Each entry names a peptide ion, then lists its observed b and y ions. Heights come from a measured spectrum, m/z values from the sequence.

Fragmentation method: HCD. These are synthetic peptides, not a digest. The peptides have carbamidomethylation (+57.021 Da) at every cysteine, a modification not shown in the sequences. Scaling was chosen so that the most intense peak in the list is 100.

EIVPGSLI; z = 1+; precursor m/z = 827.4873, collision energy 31
243.134	12	b2
245.186	2	y2
332.218	1	y3
342.202	3	b3
486.292	100	y5
583.309	2	b6
585.361	8	y6
696.393	1	b7

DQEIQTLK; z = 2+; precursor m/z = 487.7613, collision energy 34
147.113	54	y1
244.093	93	b2
260.197	34	y2
301.697	1	y5^2
361.245	79	y3
373.135	31	b3
486.219	3	b4
489.303	54	y4
602.387	76	y5
731.430	100	y6

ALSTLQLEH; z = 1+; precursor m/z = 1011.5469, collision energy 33
156.077	100	y1
185.128	25	b2
285.119	50	y2
373.208	34	b4
398.203	75	y3
486.292	48	b5
526.262	36	y4
614.351	54	b6
639.346	27	y5
727.435	36	b7
740.394	16	y6
827.426	28	y7

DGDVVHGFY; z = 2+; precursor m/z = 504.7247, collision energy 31
173.056	39	b2
182.081	100	y1
288.083	59	b3
329.150	4	y2
361.187	3	y6^2
386.171	1	y3
387.151	7	b4
486.219	5	b5
523.230	37	y4
622.298	28	y5
680.300	15	b7
721.367	18	y6
827.368	15	b8
836.394	14	y7
893.415	4	y8

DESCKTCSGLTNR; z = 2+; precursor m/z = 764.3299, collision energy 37
175.119	22	y1
245.077	40	b2
332.109	10	b3
390.210	5	y3
518.764	9	y9^2
560.315	16	y5
598.779	5	y10^2
642.295	6	y11^2
647.347	31	y6
706.816	5	y12^2
807.378	50	y7
908.425	100	y8
1036.520	19	y9

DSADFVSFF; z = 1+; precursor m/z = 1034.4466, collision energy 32
166.086	5	y1
203.066	25	b2
274.103	43	b3
313.155	13	y2
389.130	100	b4
400.187	2	y3
536.199	45	b5
635.267	7	b6
722.299	4	b7